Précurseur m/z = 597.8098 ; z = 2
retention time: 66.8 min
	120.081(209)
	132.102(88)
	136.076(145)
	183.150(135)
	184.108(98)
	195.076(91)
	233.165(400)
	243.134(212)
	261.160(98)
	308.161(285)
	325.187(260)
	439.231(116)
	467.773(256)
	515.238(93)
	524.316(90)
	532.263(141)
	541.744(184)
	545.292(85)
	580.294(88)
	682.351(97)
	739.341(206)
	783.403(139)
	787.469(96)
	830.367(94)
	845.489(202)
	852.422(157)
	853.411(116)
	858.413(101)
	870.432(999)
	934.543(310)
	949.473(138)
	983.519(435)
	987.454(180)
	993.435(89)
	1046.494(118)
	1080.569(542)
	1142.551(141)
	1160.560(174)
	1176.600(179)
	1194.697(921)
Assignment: NPISTHIGNEL, near certain, 99%
PTMs: none | Formula: C51H83N15O18 | Mass error: +0.8 ppm | Protein match: Protein POF1B (POF1B, Q8WVV4) | Neutral mass: 1193.605 Da | Residues whose order the peaks leave open: I7-E10
Ions assigned:
- y1+, 132.102
- a2+, 184.108
- b2-NH3+, 195.076
- y2-H2O+, 243.134
- b3-NH3+, 308.161
- b3+, 325.187
- internal ISTH, 439.231
- b10++, 532.263
- y5+, 545.292
- y6+, 682.351
- y7+, 783.403
- y8-H2O+, 852.422
- y8-NH3+, 853.411
- y8+, 870.432
- y9+, 983.519
- b10-NH3+, 1046.494
- y10+, 1080.569

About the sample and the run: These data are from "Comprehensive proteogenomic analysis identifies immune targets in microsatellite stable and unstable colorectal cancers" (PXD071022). Species: Homo sapiens. Conditions of this sample: material: primary tumor tissue (rectum); clinical group: rectum adenocarcinoma; extract: HLA class I peptides (W6/32 immunoprecipitation). Enzyme field: none; sample not digested. Instrument = Orbitrap Ascend.